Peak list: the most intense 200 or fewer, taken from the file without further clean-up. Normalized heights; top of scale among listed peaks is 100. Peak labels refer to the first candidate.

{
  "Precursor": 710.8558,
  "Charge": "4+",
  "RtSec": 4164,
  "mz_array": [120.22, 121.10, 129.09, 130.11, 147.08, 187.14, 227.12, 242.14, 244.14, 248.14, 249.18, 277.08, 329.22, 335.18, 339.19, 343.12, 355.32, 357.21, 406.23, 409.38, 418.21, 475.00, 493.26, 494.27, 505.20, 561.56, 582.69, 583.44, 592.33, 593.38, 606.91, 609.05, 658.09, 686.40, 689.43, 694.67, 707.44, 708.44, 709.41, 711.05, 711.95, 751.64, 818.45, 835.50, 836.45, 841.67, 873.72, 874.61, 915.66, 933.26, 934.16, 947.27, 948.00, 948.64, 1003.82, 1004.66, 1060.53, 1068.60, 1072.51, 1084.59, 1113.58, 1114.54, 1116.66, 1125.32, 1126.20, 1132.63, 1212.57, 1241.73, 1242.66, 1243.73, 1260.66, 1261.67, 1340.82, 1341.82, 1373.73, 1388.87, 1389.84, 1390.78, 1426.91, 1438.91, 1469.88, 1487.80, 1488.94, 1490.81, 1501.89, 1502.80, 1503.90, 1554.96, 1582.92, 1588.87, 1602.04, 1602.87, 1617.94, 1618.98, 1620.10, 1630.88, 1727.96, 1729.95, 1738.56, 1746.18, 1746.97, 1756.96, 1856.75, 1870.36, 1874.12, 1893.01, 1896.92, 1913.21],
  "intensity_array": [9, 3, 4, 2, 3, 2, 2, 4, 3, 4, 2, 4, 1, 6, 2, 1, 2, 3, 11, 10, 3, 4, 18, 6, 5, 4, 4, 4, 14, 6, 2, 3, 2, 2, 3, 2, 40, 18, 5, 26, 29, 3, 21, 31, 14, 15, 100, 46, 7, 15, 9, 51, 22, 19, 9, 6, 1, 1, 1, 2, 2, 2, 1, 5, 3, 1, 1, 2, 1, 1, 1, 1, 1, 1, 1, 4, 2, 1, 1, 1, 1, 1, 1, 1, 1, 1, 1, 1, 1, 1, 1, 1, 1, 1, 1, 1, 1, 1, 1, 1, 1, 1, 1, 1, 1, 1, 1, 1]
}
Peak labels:
147.08 y1
248.14 y2
335.18 y3
406.23 y4
493.26 y5
592.33 y6
707.44 y7
835.50 y8
418.21 y8^2
948.64 y9
948.00 y17^2
277.08 b2
505.20 b4
609.05 b10^2
751.64 b13^2
873.72 b15^2
1003.82 b17^2
1125.32 b19^2
129.09 y1-18
689.43 y7-18
818.45 y8-17
409.38 y8-18^2
947.27 b16^2 or b8
120.22 F immonium
494.27 y5 M+1
593.38 y6 M+1
708.44 y7 M+1
836.45 y8 M+1
Call: M(+15.99)EEVKEANIRVVSEDFLQDVSASTK
Est. probability: 0.99
PTMs: oxidation on M1
Calculated monoisotopic mass: 2839.3910 Da
Bond coverage: 15 of 24
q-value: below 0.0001
Species: Homo sapiens
Order not shown by the fragments: M1-E2, E3-V4, K5-N8, I9-R10, V11-S13, E14-D15

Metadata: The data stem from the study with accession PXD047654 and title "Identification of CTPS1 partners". The sample was obtained from Homo sapiens. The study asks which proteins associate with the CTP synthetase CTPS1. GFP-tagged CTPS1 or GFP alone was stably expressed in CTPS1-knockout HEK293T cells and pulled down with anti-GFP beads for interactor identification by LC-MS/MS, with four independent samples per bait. The proteins had been digested by trypsin. Mass spectrometer Orbitrap Fusion, fragmentation HCD. Fragment m/z values are accurate only to about 0.5.